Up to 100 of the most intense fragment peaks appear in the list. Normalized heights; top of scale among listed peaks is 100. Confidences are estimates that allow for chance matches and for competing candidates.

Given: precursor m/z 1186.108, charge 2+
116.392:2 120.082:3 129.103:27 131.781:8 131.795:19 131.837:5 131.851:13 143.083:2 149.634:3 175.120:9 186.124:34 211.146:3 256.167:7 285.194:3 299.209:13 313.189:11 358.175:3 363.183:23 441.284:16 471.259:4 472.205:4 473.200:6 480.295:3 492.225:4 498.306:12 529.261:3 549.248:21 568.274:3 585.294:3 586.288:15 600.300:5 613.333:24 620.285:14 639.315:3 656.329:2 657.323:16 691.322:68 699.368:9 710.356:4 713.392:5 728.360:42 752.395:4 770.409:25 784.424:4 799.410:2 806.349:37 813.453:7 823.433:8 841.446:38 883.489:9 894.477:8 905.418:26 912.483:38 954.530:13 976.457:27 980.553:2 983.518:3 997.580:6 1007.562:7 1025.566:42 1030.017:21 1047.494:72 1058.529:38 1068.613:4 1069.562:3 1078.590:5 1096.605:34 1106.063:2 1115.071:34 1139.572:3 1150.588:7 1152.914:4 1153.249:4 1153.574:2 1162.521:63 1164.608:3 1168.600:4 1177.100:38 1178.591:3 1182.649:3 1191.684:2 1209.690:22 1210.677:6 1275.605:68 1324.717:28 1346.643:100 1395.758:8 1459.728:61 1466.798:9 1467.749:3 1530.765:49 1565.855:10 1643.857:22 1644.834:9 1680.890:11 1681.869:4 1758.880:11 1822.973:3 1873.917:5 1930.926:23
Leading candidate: AALGKGDDLALALDAAVDAAGEGMR
Confidence: 99%
Modifications: none
Molecular formula: C99H167N29O36S
Calculated monoisotopic mass: 2370.1849 Da
Intensity explained: 82%
From protein: DAK2 domain protein (DVU_0980, Q72DE9)
Protein's organism: Nitratidesulfovibrio vulgaris
Neutral mass: 2370.201 Da
Peak labels: 1346.64 -> y14; 1047.49 -> y11; 1275.61 -> y13; 691.32 -> y7; 1162.52 -> y12; 1459.73 -> y15; 1530.77 -> y16; 1025.57 -> b11; 728.36 -> b8; 841.45 -> b9; 1058.53 -> y22^2; 912.48 -> b10; 1177.10 -> precursor-H2O^2; 806.35 -> y8; 1115.07 -> y23^2; 186.12 -> internal GK; 1096.61 -> b12; 1324.72 -> b14; 976.46 -> y10; 905.42 -> y9; 613.33 -> b7; 1930.93 -> y20; 363.18 -> y3; 1643.86 -> y17; 1209.69 -> b13; 549.25 -> y5; 1030.02 -> y21^2; 441.28 -> b5; 620.29 -> y6; 299.21 -> internal LGK; 498.31 -> b6; 1680.89 -> b18; 1758.88 -> y18; 313.19 -> b4; 1565.86 -> b17; 175.12 -> y1; 1466.80 -> b16; 823.43 -> b9-H2O; 1395.76 -> b15; 894.48 -> b10-H2O; 813.45 -> a9; 1150.59 -> y24^2; 256.17 -> b3; 1007.56 -> b11-H2O; 1873.92 -> y19; 1078.59 -> b12-H2O; 710.36 -> b8-H2O; 1068.61 -> a12; 492.23 -> y4; 480.30 -> b6-H2O; 285.19 -> a4; 358.18 -> internal GKGD; 1822.97 -> b20; 1191.68 -> b13-H2O; 1106.06 -> y23-H2O^2; 143.08 -> b2

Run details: The study covers Nitratidesulfovibrio vulgaris str. Hildenborough and Methanococcus maripaludis S2. Sample details: material: whole cells; medium: CCMA medium, anaerobic, 37 °C; time: stationary phase. enzyme=trypsin. Instrument and fragmentation method: Orbitrap Exploris 480, HCD.